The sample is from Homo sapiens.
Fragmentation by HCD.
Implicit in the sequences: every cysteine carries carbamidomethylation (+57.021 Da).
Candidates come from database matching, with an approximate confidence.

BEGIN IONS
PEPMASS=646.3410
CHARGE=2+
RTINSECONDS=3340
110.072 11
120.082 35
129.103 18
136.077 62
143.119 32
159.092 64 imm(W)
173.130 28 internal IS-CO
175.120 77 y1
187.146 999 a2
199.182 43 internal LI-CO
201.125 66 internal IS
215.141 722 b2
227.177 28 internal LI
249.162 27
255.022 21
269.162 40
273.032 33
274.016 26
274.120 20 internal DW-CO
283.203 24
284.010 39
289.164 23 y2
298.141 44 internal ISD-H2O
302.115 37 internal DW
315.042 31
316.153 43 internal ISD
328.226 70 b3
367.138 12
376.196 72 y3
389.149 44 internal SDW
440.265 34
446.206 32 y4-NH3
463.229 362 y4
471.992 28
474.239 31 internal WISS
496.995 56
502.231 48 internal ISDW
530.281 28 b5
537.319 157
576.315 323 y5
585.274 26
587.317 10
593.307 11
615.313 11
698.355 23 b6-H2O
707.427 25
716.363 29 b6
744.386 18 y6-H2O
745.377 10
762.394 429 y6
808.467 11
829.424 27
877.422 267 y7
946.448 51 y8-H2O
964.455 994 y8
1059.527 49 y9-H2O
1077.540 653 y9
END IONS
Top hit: TLISDWISSNR (prob. 99%)
Elemental formula: C56H90N16O19
Mass error: +8.2 ppm
Backbone bonds with an ion: 9 of 10
Protein match: Thyrotropin-releasing hormone-degrading ectoenzyme (TRHDE, Q9UKU6)
Organism: Homo sapiens
Neutral mass: 1290.667 Da